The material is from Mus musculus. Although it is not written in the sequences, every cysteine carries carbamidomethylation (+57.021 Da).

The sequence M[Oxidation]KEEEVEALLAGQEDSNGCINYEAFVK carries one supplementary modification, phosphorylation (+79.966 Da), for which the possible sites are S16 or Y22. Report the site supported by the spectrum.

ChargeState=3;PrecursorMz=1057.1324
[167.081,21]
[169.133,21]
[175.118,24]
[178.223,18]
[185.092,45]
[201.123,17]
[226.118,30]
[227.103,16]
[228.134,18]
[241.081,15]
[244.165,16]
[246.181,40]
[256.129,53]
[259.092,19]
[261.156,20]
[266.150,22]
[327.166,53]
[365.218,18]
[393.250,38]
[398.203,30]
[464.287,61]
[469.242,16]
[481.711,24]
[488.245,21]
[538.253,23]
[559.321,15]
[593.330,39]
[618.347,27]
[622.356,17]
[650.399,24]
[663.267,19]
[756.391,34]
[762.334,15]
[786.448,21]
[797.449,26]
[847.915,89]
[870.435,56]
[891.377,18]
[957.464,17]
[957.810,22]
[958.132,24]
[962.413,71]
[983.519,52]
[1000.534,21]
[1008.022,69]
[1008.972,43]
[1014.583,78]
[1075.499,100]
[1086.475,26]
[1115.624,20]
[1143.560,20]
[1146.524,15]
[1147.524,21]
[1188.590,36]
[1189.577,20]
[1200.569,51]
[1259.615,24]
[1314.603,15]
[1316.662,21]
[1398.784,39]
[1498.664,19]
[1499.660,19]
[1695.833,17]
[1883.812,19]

Modification at S16 explains y7 at 870.435, y8 at 983.519 and y10 at 1200.569; modification at Y22 does not. The modification sits at S16, so the peptide is M[Oxidation]KEEEVEALLAGQEDS[Phospho]NGCINYEAFVK.

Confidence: very high, 99%
Peak annotations: 228.134 is internal IN, 241.081 is internal EE-H2O, 246.181 is y2, 259.092 is internal EE, 393.250 is y3, 464.287 is y4, 481.711 is b8^2+, 538.253 is b9^2+, 593.330 is y5, 663.267 is b5, 756.391 is y6, 762.334 is b6, 870.435 is y7, 891.377 is b7, 962.413 is b8, 983.519 is y8, 1075.499 is b9, 1143.560 is y9, 1188.590 is b10, 1189.577 is b10 isotope, 1200.569 is y10, 1259.615 is b11, 1314.603 is y11, 1498.664 is y13-H3PO4, 1499.660 is y13-H3PO4 isotope, 1883.812 is y17-H3PO4